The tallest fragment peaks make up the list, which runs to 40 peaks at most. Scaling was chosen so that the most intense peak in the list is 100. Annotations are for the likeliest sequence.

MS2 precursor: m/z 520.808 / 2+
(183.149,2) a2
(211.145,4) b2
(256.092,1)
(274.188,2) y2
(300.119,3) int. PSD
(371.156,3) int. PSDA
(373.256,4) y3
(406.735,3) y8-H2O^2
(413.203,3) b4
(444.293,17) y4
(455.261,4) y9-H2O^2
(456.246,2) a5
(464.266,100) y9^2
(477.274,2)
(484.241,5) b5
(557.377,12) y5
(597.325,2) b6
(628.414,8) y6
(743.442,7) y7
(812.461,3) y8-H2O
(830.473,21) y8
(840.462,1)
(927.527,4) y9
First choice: LPSDAIAVVR (prob. 99%)
Elemental formula: C46H81N13O14
Intensity explained: 98%
Residues whose order the peaks leave open: V9-R10

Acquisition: Enzyme used for proteolysis: trypsin. Which instrument and fragmentation? Orbitrap Fusion Lumos and CID.